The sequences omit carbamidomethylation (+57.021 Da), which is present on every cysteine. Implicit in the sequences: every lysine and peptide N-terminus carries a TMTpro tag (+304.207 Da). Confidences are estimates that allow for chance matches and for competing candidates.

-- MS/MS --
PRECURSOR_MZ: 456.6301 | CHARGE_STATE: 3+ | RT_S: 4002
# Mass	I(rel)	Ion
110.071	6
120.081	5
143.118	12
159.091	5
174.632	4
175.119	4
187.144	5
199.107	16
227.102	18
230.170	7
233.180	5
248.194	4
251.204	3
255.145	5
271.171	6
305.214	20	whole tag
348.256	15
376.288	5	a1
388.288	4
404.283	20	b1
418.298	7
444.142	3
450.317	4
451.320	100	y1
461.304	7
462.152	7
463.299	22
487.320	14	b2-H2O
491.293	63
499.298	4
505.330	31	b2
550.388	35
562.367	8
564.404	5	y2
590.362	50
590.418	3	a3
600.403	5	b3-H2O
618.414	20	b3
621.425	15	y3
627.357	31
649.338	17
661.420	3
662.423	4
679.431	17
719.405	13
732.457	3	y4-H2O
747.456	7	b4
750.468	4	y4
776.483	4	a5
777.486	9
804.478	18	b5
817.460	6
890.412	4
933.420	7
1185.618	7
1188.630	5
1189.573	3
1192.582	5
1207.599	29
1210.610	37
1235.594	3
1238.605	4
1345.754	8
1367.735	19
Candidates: {"VTLEGLK": "99%"}
Modified residues: only the fixed ones | Error: +0.3 ppm | Bonds covered: 6 of 6 | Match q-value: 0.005 | Protein match: Sperm antigen with calponin homology and coiled-coil domains 1 (Specc1, A0A0G2K5D7) | Measured neutral mass: 1366.868 Da

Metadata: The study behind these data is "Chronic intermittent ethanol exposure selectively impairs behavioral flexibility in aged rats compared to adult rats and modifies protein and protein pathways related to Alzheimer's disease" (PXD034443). Organism: Rattus norvegicus. Enzyme: trypsin. Instrument = Q Exactive HF.